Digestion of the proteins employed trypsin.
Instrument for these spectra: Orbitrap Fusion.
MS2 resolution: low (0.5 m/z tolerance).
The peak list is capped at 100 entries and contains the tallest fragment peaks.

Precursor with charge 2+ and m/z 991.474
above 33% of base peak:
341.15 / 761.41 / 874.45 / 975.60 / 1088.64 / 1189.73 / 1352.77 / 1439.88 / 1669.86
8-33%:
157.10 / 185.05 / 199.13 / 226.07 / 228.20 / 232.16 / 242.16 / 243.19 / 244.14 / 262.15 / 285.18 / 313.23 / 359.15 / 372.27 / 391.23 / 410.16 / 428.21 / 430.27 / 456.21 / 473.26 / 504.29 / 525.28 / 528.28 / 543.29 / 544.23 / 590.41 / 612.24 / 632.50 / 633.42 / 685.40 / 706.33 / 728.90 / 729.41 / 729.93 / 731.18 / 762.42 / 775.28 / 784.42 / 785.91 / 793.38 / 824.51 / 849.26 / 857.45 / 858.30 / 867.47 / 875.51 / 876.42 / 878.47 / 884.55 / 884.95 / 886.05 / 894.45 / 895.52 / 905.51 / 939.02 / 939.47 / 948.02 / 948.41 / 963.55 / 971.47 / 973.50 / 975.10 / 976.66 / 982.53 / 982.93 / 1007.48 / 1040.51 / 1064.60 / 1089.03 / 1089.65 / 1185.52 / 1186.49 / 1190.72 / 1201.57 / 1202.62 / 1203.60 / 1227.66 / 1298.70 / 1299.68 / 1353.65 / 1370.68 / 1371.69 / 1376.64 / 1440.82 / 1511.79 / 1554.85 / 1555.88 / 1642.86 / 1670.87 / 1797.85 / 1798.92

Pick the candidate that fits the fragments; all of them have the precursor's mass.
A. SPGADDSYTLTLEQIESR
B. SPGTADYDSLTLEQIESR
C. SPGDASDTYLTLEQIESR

Answer: A
Match counts for b and y ions: 23 for A, 15 for B and 18 for C.

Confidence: confident
Annotation: 262.15 -> y2; 391.23 -> y3; 504.29 -> y4; 632.50 -> y5; 761.41 -> y6; 874.45 -> y7; 975.60 -> y8; 1088.64 -> y9; 1189.73 -> y10; 1352.77 -> y11; 1439.88 -> y12; 1554.85 -> y13; 1669.86 -> y14; 1797.85 -> y16; 948.02 -> y17++; 185.05 -> b2; 242.16 -> b3; 313.23 -> b4; 428.21 -> b5; 543.29 -> b6; 793.38 -> b8; 894.45 -> b9; 1007.48 -> b10; 244.14 -> y2-H2O; 857.45 -> y7-NH3; 410.16 -> b5-H2O; 525.28 -> b6-H2O; 612.24 -> b7-H2O; 775.28 -> b8-H2O; 876.42 -> b9-H2O; 1203.60 -> b12-H2O; 285.18 -> a4; 157.10 -> a2 or y1-H2O; 982.53 -> prec-H2O++; 633.42 -> y5 M+1; 762.42 -> y6 M+1; 875.51 -> y7 M+1; 976.66 -> y8 M+1; 1190.72 -> y10 M+1; 1353.65 -> y11 M+1; 1440.82 -> y12 M+1; 1555.88 -> y13 M+1; 1670.87 -> y14 M+1; 1798.92 -> y16 M+1